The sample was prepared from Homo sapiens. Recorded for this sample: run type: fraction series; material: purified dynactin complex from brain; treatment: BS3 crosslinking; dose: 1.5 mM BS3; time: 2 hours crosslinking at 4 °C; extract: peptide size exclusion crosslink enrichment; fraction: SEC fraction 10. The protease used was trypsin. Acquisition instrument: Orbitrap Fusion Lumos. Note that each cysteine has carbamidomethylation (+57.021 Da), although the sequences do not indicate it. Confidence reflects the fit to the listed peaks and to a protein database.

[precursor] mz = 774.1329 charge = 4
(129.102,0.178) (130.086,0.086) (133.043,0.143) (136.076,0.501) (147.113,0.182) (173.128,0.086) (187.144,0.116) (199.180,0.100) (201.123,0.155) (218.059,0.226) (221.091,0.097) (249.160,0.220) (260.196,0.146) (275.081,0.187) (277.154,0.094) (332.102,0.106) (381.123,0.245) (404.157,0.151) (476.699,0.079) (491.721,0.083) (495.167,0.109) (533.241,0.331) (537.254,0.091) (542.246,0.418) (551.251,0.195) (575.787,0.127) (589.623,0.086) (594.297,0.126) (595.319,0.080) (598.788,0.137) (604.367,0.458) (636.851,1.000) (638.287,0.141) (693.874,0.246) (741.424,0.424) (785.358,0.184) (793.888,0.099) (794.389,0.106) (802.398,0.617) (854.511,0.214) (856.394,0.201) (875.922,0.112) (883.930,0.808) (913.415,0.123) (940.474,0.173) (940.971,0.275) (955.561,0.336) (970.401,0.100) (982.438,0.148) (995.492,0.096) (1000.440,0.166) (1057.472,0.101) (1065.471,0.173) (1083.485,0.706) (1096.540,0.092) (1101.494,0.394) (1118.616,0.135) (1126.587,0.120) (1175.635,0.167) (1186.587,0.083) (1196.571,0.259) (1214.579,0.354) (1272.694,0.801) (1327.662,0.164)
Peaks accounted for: y1 = 147.11, y2 = 260.20, y3^2 = 187.14, y6 = 604.37, y7 = 741.42, y8 = 854.51, y9 = 955.56, y10 = 1118.62, y11 = 1175.64, y12 = 1272.69, y12^2 = 636.85, y13^2 = 693.87, y15^2 = 802.40, y16^2 = 883.93, y16^3 = 589.62, y17^2 = 940.47, b2 = 201.12, b6 = 638.29, b7 = 785.36, b8 = 856.39, b9 = 913.42, b10 = 1000.44, b11 = 1101.49, b11^2 = 551.25, b12 = 1214.58, b13 = 1327.66, y1-H2O = 129.10, y1-NH3 = 130.09, y15-NH3^2 = 793.89, b10-H2O = 982.44, b10-H2O^2 = 491.72, b11-H2O = 1083.49, b11-H2O^2 = 542.25, b12-H2O = 1196.57, b12-H2O^2 = 598.79, a2 = 173.13, a12 = 1186.59, int(GC) = 218.06, int(YG) = 221.09, int(IY-CO) = 249.16, int(CN) = 275.08, int(IY) = 277.15, int(GCN) = 332.10, int(YGC) = 381.12, int(YGCN) = 495.17, imm. C(cam) = 133.04, imm. Y = 136.08, y15-NH3^2+i = 794.39, y17^2+i = 940.97
Likeliest peptide: ISDQGHFAGSTIIYGCNPGYTLHGSSLLK, probability 99%
Modifications: only the fixed ones
Precursor error: -0.0 ppm
Matched intensity: 87%
Protein's organism: Homo sapiens